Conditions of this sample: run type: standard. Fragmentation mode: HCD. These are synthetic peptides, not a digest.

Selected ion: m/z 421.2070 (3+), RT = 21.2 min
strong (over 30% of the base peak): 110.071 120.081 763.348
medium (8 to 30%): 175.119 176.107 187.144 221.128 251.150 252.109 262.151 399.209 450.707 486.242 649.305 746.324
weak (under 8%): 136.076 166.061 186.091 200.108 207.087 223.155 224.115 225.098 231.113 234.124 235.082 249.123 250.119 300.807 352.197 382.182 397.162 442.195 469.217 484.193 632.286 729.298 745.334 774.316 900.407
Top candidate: FTIHNYSHSR
Est. probability: 0.99
Elemental formula: C56H80N18O16
Calculated mass: 1260.6000 Da
Precursor mass error: -0.6 ppm
Share of listed intensity explained: 84%
Bonds covered: 8 of 9
Precursor neutral mass: 1260.599 Da
Residues whose order the peaks leave open: F1-T2
Annotated peaks: 120.081 [F immonium]; 110.071 [H immonium]; 763.348 [y6]; 649.305 [y5]; 450.707 [y7 2+]; 486.242 [y4]; 252.109 [HN internal]; 175.119 [y1]; 262.151 [y2]; 221.128 [a2]; 399.209 [y3]; 251.150 [IH internal]; 746.324 [y6-NH3]; 900.407 [y7]; 207.087 [SH-H2O internal]; 136.076 [Y immonium]; 442.195 [y7-NH3 2+]; 225.098 [SH internal]; 382.182 [y6 2+]; 352.197 [TIH internal]; 745.334 [y6-H2O]; 223.155 [IH-CO internal]; 249.123 [b2]; 200.108 [y3 2+]; 469.217 [y4-NH3]; 300.807 [y7 3+]; 231.113 [b2-H2O]; 224.115 [HN-CO internal]